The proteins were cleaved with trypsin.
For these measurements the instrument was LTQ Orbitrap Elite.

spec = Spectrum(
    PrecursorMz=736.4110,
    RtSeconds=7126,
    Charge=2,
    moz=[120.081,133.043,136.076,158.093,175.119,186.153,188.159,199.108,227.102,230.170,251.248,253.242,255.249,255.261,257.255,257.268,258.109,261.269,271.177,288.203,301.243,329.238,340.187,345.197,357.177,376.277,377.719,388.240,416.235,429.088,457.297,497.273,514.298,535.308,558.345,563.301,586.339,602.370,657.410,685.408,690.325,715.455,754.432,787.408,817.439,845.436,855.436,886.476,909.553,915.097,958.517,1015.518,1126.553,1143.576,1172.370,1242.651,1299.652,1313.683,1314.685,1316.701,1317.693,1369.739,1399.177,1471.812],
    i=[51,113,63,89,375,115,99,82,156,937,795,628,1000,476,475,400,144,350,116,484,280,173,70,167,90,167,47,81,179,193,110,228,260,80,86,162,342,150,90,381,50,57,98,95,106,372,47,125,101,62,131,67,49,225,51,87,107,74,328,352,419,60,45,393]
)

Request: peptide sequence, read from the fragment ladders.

Precursor m/z = 736.4110, charge = 2+, neutral mass = 1470.807 Da.

y series (read from the C-terminus; start 19.018, water plus a proton):
y1 175.119: +156.101 = R
y2 288.203: +113.084 = L/I
y4 514.298: +226.095 = perhaps E + P (order unknown)
y6 787.408: +273.110 = perhaps C(+57.02) + L/I, or S + W (order unknown)
y7 886.476: +99.068 = V
y8 1015.518: +129.042 = E
y9 1143.576: +128.058 = Q
Remainder from the last y ion to MH+: 328.24 = V with the terminal +229.16

b ions: N-terminus first, starting mass one proton (1.007):
b1 329.238: +328.231 = V with the terminal +229.16
b2 457.297: +128.059 = Q
b3 586.339: +129.042 = E
b4 685.408: +99.069 = V
b5 845.436: +160.028 = C(+57.02)
b6 958.517: +113.081 = L/I

What the steps support is [+229.1629]-VQEVC[+57.0215]L[226.095]LR; they leave the rest open. L stands for leucine or isoleucine, which have the same mass.

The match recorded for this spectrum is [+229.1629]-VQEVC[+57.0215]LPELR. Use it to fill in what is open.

PE weighs 226.095, for the gap of 226.095.
Peptide mass: 1470.807 Da (calculated).

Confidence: 0.99
Annotated peaks:
y1 175.119
y2 288.203
y4 514.298
y6 787.408
y7 886.476
y8 1015.518
y9 1143.576
b1 329.238
b2 457.297
b3 586.339
b4 685.408
b5 845.436
b6 958.517
y1-NH3 158.093
y2-NH3 271.177
y4-NH3 497.273
y9-NH3 1126.553
a1 301.243
a3 558.345
a4 657.410
a5 817.439
precursor 1471.812
int. LPE 340.187
int. QEV 357.177
immonium C(cam) 133.043
intact tag 230.170